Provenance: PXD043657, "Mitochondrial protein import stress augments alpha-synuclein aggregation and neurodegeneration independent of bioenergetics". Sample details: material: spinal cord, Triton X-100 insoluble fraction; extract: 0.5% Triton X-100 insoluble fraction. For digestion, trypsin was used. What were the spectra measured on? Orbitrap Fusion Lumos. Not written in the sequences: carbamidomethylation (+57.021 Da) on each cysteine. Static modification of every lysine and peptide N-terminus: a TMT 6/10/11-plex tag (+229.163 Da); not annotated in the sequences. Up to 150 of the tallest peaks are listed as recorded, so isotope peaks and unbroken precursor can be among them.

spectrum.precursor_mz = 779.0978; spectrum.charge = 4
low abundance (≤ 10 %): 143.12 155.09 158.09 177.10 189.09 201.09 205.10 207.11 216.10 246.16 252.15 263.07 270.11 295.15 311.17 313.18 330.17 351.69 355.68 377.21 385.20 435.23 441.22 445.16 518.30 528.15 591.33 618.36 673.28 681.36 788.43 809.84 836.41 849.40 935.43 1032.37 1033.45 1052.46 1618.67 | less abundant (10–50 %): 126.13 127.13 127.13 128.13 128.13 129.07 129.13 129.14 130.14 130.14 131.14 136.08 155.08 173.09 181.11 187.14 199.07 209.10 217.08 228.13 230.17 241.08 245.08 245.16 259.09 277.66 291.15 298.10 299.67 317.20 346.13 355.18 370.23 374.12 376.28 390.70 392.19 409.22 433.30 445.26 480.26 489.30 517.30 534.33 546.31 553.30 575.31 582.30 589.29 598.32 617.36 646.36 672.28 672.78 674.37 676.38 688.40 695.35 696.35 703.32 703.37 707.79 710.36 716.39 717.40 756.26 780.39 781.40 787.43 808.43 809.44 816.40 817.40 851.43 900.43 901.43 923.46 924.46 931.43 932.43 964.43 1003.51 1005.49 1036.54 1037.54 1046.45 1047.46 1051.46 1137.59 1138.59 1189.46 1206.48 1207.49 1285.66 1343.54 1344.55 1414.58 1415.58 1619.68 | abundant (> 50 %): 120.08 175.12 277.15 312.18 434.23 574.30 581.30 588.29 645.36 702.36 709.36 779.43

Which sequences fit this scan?
M(+15.99)GFQAATDEEAVGFAHCDDLDFEHR 99%

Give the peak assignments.
175.12 is y1 +R, 312.18 is y2 +H, 441.22 is y3 +E, 588.29 is y4 +F, 703.32 is y5 +D, 816.40 is y6 +L, 931.43 is y7 +D, 1046.45 is y8 +D, 1206.48 is y9 +C, 1343.54 is y10 +H, 672.28 is y10^2, 1414.58 is y11 +A, 707.79 is y11^2, 1618.67 is y13 +GF, 809.84 is y13^2, 377.21 is b1 +M(+15.99), 434.23 is b2 +G, 581.30 is b3 +F, 709.36 is b4 +Q, 851.43 is b6 +AA, 158.09 is y1-NH3, 295.15 is y2-NH3, 1189.46 is y9-NH3, 370.23 is b2-CH4SO, 517.30 is b3-CH4SO, 645.36 is b4-CH4SO, 716.39 is b5-CH4SO, 787.43 is b6-CH4SO, 1003.51 is b8-CH4SO, 553.30 is a3, 681.36 is a4, 228.13 is internal AVG, 346.13 is internal TDE, 374.12 is internal DEE, 445.16 is internal DEEA, 528.15 is internal HCDD, 120.08 is imm F, 230.17 is intact tag, 126.13 is reporter, 127.13 is reporter, 127.13 is reporter, 128.13 is reporter, 128.13 is reporter, 129.13 is reporter, 129.14 is reporter, 130.14 is reporter, 130.14 is reporter, 131.14 is reporter, 313.18 is y2 iso1, 435.23 is b2 iso1, 518.30 is b3-CH4SO iso1, 582.30 is b3 iso1, 589.29 is y4 iso1, 646.36 is b4-CH4SO iso1, 672.78 is y10^2 iso1, 673.28 is y10^2 iso2, 710.36 is b4 iso1, 717.40 is b5-CH4SO iso1, 788.43 is b6-CH4SO iso1, 817.40 is y6 iso1, 932.43 is y7 iso1, 1047.46 is y8 iso1, 1207.49 is y9 iso1, 1344.55 is y10 iso1, 1415.58 is y11 iso1, 1619.68 is y13 iso1
Further peaks fit a co-eluting peptide: SQEQM(+15.99)DSFTLDINTAYAR (3+, m/z 779.04): 246.16 is y2, 409.22 is y3, 445.26 is b2, 480.26 is y4, 574.30 is b3, 695.35 is y6, 702.36 is b4, 808.43 is y7, 849.40 is b5, 923.46 is y8, 964.43 is b6, 1036.54 is y9, 1051.46 is b7, 1137.59 is y10